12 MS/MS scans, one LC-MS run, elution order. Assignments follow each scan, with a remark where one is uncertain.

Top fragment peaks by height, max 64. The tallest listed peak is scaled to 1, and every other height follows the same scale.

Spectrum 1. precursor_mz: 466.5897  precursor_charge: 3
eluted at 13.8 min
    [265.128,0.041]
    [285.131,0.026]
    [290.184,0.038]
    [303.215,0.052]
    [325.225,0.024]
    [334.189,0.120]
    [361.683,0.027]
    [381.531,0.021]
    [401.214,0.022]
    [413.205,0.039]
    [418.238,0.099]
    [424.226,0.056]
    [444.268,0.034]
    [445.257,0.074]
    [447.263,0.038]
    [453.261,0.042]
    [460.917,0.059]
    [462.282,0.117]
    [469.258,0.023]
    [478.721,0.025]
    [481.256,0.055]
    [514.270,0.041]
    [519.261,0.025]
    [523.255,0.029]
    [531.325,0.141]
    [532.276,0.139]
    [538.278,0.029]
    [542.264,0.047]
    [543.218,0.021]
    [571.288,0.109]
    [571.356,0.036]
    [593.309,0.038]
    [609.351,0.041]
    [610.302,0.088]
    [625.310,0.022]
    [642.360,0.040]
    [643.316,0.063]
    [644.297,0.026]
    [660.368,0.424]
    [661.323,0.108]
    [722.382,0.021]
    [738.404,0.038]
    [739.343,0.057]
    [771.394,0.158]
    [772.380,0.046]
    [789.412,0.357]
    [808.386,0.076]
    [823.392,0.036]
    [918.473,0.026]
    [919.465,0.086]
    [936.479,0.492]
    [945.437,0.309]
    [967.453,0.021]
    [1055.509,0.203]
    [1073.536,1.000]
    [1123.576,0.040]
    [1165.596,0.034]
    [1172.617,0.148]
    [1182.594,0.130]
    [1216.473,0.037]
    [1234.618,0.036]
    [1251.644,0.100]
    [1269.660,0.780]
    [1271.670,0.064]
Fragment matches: y2 (303.215) | b3 (325.225) | PVH internal (334.189) | y3-NH3 (401.214) | y3 (418.238) | b4-H2O (444.268) | b4-NH3 (445.257) | p-NH3+++ (460.917) | b4 (462.282) | PVHF internal (481.256) | y4 (531.325) | HFEE internal (543.218) | b5 (609.351) | PVHFE internal (610.302) | y5-H2O (642.360) | y5 (660.368) | PVHFEE internal (739.343) | y6-H2O (771.394) | y6-NH3 (772.380) | y6 (789.412) | y7-H2O (918.473) | y7 (936.479) | y8 (1073.536) | y9 (1172.617) | b10-NH3 (1234.618) | b10 (1251.644) | y10 (1269.660)
Proposed peptide: KPVHFEEIDRK (0.99)
Modified residues: none
Bonds covered: 10 of 10
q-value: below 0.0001
Residues whose order the peaks leave open: none

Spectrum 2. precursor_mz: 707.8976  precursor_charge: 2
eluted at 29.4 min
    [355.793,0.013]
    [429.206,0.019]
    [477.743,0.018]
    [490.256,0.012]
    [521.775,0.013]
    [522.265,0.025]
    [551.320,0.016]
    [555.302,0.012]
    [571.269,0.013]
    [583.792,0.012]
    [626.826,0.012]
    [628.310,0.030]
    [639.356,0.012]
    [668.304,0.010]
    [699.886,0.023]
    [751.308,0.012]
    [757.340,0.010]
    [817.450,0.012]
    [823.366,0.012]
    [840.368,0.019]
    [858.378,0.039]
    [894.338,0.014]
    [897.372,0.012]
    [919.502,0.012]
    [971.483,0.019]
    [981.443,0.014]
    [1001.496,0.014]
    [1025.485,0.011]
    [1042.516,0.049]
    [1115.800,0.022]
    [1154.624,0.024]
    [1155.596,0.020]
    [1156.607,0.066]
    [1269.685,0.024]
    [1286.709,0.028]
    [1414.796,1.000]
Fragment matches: b4 (429.206) | b6 (628.310) | b7 (757.340) | b8-H2O (840.368) | b9 (971.483) | b10-NH3 (1025.485) | b10 (1042.516) | b11 (1155.596) | y12-NH3 (1269.685) | y12 (1286.709) | p (1414.796)
Proposed peptide: KGENAQETLALIK (0.90)
Modified residues: none
Bonds covered: 7 of 12
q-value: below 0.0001
Residues whose order the peaks leave open: G2-N4, A5-Q6, T8-L9, I12-K13

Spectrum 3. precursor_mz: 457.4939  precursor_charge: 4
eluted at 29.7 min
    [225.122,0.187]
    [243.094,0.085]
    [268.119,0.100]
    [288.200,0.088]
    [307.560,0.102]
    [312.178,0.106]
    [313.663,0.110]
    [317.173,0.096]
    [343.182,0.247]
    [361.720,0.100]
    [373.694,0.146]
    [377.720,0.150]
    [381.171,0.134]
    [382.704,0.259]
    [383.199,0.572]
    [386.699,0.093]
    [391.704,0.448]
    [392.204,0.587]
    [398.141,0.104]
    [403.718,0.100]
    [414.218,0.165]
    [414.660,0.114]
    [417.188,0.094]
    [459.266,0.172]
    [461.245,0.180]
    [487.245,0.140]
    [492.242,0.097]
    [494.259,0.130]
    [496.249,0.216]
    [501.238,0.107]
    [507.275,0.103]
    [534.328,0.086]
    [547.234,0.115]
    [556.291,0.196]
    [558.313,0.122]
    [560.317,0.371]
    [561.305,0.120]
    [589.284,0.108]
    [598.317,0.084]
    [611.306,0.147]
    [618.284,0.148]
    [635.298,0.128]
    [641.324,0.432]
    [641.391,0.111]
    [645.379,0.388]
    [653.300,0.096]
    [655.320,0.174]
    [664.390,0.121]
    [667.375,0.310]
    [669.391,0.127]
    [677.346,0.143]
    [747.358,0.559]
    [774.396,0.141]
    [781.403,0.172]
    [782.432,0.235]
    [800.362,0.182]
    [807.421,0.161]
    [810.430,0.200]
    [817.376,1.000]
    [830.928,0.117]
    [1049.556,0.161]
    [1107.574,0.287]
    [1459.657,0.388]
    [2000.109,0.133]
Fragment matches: b2-H2O (225.122) | y2 (312.178) | y8+++ (343.182) | b4-H2O (461.245) | b6-H2O (645.379) | b7-H2O (782.432) | y6-NH3 (800.362) | y6 (817.376)
Proposed peptide: ELVHLAHPLPC(+57.02)TFHR (0.60) / something else (0.40)

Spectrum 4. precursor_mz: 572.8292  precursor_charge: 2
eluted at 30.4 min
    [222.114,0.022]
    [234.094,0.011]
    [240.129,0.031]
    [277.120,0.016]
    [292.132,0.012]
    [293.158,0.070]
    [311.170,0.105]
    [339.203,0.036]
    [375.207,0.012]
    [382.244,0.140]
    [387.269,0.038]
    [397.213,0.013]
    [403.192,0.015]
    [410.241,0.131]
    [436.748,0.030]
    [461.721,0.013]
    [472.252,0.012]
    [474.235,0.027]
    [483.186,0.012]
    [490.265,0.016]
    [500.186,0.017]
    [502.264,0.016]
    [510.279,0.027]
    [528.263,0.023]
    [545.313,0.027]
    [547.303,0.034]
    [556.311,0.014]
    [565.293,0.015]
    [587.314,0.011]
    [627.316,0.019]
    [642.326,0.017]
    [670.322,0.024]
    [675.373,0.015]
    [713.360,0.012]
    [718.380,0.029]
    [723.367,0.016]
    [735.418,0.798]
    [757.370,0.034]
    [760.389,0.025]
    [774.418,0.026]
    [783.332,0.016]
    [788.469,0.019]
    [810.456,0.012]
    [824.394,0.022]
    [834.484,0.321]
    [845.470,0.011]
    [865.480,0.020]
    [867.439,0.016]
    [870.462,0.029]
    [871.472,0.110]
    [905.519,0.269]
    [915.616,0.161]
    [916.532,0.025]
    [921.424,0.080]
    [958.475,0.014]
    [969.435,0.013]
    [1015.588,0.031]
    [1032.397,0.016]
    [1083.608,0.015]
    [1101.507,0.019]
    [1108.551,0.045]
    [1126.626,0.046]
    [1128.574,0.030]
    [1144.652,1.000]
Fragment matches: b3-H2O (293.158) | b3 (311.170) | a4 (382.244) | y3 (387.269) | b4 (410.241) | b6-NH3 (670.322) | y6-NH3 (718.380) | y6 (735.418) | y7 (834.484) | y8 (905.519) | p (1144.652)
Proposed peptide: (-17.03)-QKAVYNAVLR (0.90)
Modified residues: cyclisation to pyroglutamate on the N-terminus
Bonds covered: 4 of 9
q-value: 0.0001
Protein: Xaa-Pro aminopeptidase (SAMN05444388_109128, A0A1M5S5B0)
Residues whose order the peaks leave open: Q1-K2, Y5-A7, V8-R10

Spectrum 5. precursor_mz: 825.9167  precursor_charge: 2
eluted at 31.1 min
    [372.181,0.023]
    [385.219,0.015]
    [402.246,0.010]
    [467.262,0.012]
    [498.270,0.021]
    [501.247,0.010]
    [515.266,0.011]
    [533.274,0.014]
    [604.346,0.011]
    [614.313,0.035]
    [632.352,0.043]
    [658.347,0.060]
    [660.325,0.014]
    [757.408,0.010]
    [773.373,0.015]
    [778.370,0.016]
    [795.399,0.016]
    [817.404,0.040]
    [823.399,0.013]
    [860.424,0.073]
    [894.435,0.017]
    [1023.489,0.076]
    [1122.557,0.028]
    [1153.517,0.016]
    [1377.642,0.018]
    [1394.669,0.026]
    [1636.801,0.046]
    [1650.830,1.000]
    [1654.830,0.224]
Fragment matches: b4 (385.219) | b6 (658.347) | y5 (660.325) | b7 (757.408) | p-NH3++ (817.404) | y6 (823.399) | y7 (894.435) | y9 (1153.517) | p (1650.830)
Proposed peptide: KANAIC(+57.02)VAYENLER (0.90)
Modified residues: carbamidomethylation on C6
Bonds covered: 6 of 13
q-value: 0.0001
Protein: UDP-N-acetylglucosamine--N-acetylmuramyl-(pentapeptide) pyrophosphoryl-undecaprenol N-acetylglucosamine transferase (murG, A5FIY3)
Residues whose order the peaks leave open: K1-A4, E10-R14

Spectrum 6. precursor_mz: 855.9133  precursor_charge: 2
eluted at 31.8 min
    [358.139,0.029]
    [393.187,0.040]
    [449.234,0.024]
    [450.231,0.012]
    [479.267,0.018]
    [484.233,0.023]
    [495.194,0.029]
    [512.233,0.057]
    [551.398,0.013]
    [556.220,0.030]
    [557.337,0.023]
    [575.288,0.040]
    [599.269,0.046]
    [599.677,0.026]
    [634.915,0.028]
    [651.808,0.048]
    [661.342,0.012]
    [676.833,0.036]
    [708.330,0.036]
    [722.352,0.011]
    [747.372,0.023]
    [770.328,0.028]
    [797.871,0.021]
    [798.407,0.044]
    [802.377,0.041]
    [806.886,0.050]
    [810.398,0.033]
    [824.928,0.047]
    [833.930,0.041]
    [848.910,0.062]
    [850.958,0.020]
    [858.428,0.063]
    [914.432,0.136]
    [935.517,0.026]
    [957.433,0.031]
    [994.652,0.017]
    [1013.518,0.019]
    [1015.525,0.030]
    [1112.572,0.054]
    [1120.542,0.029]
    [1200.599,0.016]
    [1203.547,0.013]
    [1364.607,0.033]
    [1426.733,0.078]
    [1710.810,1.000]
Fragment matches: b4 (512.233) | b5 (599.269) | y8 (914.432) | y10 (1112.572) | y13 (1426.733)
Proposed peptide: M(+15.99)HNLSVVGSYEFSPK (0.90)
Modified residues: oxidation on M1
Bonds covered: 4 of 14
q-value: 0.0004
Protein: Outer membrane receptor proteins, mostly Fe transport (SAMN05444388_103133, A0A1M5KNR4)
Residues whose order the peaks leave open: M1-H2, N3-L4, G8-K15

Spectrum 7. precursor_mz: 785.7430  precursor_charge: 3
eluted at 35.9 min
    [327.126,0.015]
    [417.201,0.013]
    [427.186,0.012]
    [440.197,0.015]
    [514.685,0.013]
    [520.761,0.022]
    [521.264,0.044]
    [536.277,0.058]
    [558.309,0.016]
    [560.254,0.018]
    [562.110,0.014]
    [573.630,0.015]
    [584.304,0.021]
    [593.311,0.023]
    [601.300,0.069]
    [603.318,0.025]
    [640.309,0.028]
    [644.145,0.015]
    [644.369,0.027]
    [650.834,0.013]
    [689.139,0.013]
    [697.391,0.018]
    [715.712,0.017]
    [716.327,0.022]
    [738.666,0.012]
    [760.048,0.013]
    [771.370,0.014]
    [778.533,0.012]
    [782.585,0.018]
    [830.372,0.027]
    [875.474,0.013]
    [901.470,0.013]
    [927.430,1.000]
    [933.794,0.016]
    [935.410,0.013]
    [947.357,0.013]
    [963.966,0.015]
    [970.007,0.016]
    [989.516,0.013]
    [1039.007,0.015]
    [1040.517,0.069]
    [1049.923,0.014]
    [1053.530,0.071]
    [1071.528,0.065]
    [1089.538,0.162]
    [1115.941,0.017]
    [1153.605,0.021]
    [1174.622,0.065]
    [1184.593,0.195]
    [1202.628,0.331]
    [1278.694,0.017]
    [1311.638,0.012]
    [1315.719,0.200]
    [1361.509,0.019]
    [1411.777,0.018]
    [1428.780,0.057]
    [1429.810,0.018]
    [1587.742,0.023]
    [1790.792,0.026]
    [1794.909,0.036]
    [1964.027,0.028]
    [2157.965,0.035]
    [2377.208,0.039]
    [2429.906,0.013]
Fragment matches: b4 (417.201) | y10++ (520.761) | b10-H2O++ (536.277) | b11-NH3++ (593.311) | y6 (601.300) | y7 (716.327) | y8 (830.372) | b8 (901.470) | y9 (927.430) | y18++ (970.007) | y10 (1040.517) | b20-H2O++ (1053.530) | b10-H2O (1071.528) | b10 (1089.538) | y11 (1153.605) | b11-H2O (1184.593) | b11 (1202.628) | b12 (1315.719) | b13-NH3 (1411.777) | b13 (1428.780)
Proposed peptide: SLSELKNESTIIIPNDPTNGGR (0.90)
Modified residues: none
Bonds covered: 9 of 21
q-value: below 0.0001
Residues whose order the peaks leave open: S1-E4, L5-E8, S9-T10, P17-R22

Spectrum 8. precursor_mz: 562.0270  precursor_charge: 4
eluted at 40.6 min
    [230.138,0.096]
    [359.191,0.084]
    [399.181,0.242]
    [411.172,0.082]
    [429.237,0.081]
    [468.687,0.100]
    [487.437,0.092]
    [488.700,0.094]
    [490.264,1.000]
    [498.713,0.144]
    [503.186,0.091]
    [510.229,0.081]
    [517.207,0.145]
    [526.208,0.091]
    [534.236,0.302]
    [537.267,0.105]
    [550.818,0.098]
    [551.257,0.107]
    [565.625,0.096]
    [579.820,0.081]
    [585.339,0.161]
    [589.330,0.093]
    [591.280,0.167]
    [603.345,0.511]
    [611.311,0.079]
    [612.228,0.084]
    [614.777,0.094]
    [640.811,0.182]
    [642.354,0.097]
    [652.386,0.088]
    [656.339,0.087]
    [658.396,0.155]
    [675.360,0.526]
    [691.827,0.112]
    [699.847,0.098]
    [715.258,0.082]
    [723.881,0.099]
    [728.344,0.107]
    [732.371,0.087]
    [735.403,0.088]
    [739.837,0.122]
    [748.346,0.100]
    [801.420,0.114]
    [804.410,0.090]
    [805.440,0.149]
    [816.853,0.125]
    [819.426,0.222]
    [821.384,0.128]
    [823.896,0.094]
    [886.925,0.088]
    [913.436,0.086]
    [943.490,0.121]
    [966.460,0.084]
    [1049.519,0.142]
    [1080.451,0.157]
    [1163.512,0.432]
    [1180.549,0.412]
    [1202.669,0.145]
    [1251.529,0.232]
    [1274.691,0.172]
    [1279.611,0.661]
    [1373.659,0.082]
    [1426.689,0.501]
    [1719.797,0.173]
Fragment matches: b3 (399.181) | LSEV internal (429.237) | y4 (490.264) | b8++ (498.713) | b9++ (534.236) | y5-H2O (585.339) | y5 (603.345) | b13-H2O++ (748.346) | y7-H2O (801.420) | y7 (819.426) | b16-NH3++ (913.436) | b10-NH3 (1163.512) | b10 (1180.549) | b11 (1279.611) | b12 (1426.689)
Proposed peptide: NHFDNDRPAIVFSELSEVR (0.90)
Modified residues: none
Bonds covered: 8 of 18
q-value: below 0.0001
Protein: SH3 domain-containing protein (SAMN05444388_10992, A0A1M5S1F8)
Residues whose order the peaks leave open: N1-F3, D4-P8, S13-E14, S16-R19

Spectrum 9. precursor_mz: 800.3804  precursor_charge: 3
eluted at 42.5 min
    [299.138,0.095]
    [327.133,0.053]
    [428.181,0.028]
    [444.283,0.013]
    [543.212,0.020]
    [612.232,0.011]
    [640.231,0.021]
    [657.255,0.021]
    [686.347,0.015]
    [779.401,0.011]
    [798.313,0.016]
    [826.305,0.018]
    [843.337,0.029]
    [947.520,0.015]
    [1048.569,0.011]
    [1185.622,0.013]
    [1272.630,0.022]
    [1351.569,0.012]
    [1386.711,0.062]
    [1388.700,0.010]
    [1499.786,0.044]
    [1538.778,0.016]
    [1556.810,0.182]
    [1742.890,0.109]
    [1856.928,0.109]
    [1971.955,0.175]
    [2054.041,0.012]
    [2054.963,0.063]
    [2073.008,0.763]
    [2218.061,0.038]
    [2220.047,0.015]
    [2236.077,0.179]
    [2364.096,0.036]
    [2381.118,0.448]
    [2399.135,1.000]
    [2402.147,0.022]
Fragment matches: a2 (299.138) | b2 (327.133) | b3 (428.181) | y4 (444.283) | b4 (543.212) | b5-NH3 (640.231) | b5 (657.255) | b6-NH3 (826.305) | b6 (843.337) | y8 (947.520) | y9 (1048.569) | y10 (1185.622) | b11 (1351.569) | y12 (1386.711) | y13 (1499.786) | y14-H2O (1538.778) | y14 (1556.810) | y15 (1742.890) | y16 (1856.928) | y17 (1971.955) | y18 (2073.008) | y19-H2O (2218.061) | y19 (2236.077) | p (2399.135)
Proposed peptide: YYTDNWGINSHTFNIETPVK (0.99)
Modified residues: none
Bonds covered: 12 of 19
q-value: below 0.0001
Protein: DUF3570 domain-containing protein (SAMN05444388_12510, A0A1M5W928)
Residues whose order the peaks leave open: N9-S10, F13-E16, T17-K20

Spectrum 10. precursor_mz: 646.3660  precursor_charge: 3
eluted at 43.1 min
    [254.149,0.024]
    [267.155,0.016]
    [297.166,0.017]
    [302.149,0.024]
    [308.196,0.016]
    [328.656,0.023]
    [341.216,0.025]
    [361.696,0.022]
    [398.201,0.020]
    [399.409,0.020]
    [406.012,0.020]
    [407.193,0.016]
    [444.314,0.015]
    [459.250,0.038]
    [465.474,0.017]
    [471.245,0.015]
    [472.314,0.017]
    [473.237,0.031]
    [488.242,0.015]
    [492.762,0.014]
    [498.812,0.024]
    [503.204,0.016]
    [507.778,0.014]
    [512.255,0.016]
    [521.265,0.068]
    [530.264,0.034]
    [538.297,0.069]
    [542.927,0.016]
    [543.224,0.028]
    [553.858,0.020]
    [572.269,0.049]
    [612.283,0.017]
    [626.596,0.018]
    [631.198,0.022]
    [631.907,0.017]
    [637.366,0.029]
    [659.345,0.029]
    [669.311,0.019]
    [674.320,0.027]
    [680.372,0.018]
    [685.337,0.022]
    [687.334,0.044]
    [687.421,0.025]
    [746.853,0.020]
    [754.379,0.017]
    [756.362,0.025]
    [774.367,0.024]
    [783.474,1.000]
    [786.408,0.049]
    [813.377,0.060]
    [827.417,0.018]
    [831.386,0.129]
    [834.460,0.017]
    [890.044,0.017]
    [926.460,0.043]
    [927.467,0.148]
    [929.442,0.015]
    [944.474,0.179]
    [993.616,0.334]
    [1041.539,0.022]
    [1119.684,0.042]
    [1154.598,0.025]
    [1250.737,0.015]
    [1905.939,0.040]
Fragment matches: b3-H2O (254.149) | PIP internal (308.196) | y4 (444.314) | b5 (488.242) | PGANVV internal (538.297) | y11++ (553.858) | b7-H2O (669.311) | b7 (687.334) | b8-H2O (756.362) | b8 (774.367) | y8 (783.474) | b9-H2O (813.377) | b9 (831.386) | b10-H2O (926.460) | b10 (944.474) | y10 (993.616) | b11 (1041.539) | b12 (1154.598) | y13 (1250.737)
Proposed peptide: GTITDAQSGIPIPGANVVVK (0.90)
Modified residues: none
Bonds covered: 8 of 19
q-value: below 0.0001
Protein: SusC-like TonB-dependent receptor (Fjoh_2043, A5FI95)
Residues whose order the peaks leave open: G1-D5, A6-Q7, P13-N16, V17-K20

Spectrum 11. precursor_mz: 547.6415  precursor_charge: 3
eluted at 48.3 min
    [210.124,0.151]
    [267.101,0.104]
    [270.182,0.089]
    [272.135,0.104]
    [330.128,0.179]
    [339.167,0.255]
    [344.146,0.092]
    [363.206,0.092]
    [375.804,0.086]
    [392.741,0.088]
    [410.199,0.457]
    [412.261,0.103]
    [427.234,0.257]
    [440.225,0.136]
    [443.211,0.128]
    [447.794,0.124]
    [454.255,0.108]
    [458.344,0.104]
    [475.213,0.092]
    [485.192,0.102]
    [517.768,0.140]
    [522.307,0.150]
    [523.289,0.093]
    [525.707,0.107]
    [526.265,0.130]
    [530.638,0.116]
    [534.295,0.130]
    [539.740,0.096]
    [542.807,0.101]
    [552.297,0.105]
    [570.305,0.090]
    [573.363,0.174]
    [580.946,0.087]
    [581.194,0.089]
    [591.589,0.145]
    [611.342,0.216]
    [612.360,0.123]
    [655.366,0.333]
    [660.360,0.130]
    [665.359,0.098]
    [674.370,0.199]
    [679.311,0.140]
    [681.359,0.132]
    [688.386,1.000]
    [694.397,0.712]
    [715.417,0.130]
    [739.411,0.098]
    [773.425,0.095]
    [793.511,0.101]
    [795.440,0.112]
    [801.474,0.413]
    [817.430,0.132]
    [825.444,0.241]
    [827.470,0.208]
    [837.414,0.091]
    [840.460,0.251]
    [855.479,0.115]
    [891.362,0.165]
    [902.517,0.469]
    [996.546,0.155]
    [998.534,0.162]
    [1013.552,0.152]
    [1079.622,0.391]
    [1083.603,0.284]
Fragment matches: b2-H2O (210.124) | DDV internal (330.128) | b3-NH3 (339.167) | IDD internal (344.146) | b4-NH3 (410.199) | b4 (427.234) | b5-H2O (522.307) | b5-NH3 (523.289) | y10-NH3++ (542.807) | y5 (573.363) | b6 (611.342) | y6 (688.386) | b7 (739.411) | y7 (801.474) | b8 (840.460) | y8 (902.517) | y9-NH3 (1013.552) | y10-H2O (1083.603)
Proposed peptide: QVQALAQTIDDVVLK (0.90)
Modified residues: none
Bonds covered: 6 of 14
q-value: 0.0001
Protein: 1-acyl-sn-glycerol-3-phosphate acyltransferase (SAMN05444388_101670, A0A1M5H237)
Residues whose order the peaks leave open: Q1-A4, L5-A6, D11-K15

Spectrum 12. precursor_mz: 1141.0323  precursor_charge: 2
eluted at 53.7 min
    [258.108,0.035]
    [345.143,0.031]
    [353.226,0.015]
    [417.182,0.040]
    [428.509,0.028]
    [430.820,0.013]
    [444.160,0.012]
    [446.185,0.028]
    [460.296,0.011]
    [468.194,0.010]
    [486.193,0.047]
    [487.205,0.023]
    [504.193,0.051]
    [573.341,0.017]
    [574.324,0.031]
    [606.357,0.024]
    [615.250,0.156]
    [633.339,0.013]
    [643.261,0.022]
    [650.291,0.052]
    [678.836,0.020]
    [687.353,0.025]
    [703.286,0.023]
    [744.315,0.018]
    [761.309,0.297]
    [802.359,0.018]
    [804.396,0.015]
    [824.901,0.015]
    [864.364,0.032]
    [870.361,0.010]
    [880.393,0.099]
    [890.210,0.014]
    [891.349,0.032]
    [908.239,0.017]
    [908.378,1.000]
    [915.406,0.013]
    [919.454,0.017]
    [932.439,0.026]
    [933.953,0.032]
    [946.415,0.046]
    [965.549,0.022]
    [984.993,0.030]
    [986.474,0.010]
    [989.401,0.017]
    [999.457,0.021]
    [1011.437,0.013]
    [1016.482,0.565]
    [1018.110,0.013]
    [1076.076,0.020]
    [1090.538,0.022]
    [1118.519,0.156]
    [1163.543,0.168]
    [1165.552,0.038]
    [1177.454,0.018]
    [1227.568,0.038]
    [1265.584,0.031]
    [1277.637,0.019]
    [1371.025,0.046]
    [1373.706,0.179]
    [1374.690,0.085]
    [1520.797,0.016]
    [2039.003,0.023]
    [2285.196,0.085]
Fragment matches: EQ internal (258.108) | SEQ internal (345.143) | b4 (417.182) | TSEQ internal (446.185) | b5-H2O (486.193) | y5 (573.341) | b6-H2O (615.250) | y12-NH3++ (678.836) | y12++ (687.353) | b7 (761.309) | y14++ (824.901) | b8-NH3 (891.349) | b8 (908.378) | y9-NH3 (999.457) | y9 (1016.482) | b10 (1118.519) | y10 (1163.543) | b11 (1265.584) | y12 (1373.706)
Proposed peptide: (-17.03)-QGFTSEQFPIFPGC(+57.02)ENLQAK (0.90)
Modified residues: cyclisation to pyroglutamate on the N-terminus and carbamidomethylation on C14
Bonds covered: 7 of 19
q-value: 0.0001
Protein: Protein involved in gliding motility RemB (SAMN05444388_101257, A0A1M5G520)
Residues whose order the peaks leave open: Q1-T4, S5-E6, P9-I10, P12-E15, N16-K20

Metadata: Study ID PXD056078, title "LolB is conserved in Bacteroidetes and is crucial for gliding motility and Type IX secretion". The sample derives from Flavobacterium johnsoniae. Proteins were digested with trypsin. The mass spectrometer used for acquisition was timsTOF Pro.